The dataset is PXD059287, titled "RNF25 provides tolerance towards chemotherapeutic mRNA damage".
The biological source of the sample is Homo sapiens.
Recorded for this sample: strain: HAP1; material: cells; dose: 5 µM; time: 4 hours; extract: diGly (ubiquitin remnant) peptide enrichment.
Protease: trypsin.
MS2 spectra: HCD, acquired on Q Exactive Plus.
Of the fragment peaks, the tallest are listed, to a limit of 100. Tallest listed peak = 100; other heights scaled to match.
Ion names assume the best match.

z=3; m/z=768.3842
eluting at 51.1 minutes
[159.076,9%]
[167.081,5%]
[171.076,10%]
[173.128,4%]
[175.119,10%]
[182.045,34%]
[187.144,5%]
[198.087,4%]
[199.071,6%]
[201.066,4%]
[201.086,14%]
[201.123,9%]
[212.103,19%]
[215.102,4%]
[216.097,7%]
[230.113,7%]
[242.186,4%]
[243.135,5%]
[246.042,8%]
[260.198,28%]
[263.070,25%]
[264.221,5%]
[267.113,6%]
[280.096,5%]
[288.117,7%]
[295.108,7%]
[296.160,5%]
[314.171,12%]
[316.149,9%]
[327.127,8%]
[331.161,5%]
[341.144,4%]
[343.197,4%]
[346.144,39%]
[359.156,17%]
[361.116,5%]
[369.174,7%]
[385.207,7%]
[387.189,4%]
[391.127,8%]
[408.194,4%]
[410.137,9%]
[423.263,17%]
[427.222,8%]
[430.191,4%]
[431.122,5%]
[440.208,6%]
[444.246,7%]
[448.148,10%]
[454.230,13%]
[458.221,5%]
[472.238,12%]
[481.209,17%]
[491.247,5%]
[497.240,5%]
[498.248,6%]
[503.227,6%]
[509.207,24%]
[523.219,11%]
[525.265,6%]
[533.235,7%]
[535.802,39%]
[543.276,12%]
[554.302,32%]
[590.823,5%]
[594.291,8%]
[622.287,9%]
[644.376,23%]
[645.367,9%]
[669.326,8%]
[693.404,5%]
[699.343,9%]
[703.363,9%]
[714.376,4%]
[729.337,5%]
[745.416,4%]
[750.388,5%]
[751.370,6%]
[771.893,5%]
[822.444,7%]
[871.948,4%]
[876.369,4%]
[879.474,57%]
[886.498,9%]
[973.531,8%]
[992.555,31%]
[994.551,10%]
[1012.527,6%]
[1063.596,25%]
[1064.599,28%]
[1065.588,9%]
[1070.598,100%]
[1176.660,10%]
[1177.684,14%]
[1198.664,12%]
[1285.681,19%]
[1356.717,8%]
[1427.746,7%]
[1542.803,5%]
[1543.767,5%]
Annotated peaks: 175.119 -> y1 +R | 644.376 -> y6 | 886.498 -> y7 +K(+114.04) | 973.531 -> y8 +S | 1070.598 -> y9 +P | 535.802 -> y9++ | 1198.664 -> y10 +Q | 1285.681 -> y11 +S | 1356.717 -> y12 +A | 1427.746 -> y13 +A | 714.376 -> y13++ | 1542.803 -> y14 +D | 771.893 -> y14++ | 871.948 -> y16++ +SL | 263.070 -> b2 +DM(+15.99) | 391.127 -> b3 +Q | 448.148 -> b4 +G | 876.369 -> b8 | 314.171 -> y6-NH3++ | 590.823 -> y10-H2O++ | 1012.527 -> y19-NH3++ | 199.071 -> b2-CH4SO | 327.127 -> b3-CH4SO | 431.122 -> b4-NH3 | 212.103 -> int(AAS-H2O) | 230.113 -> int(AAS) | 316.149 -> int(SLD) | 387.189 -> int(SLDA)
Peptide: DM(+15.99)QGLSLDAASQPSK(+114.04)GGLLER
Assignment confidence: 99%
Modified residues: oxidation on M2 and a diglycine remnant of ubiquitin on K15 | Chemical formula: C94H159N29O36S | Calculated mass: 2302.1223 Da | Precursor mass error: +3.7 ppm | Matched intensity: 33% | Bond coverage: 14 of 20 | Species: Homo sapiens | Observed mass: 2302.131 Da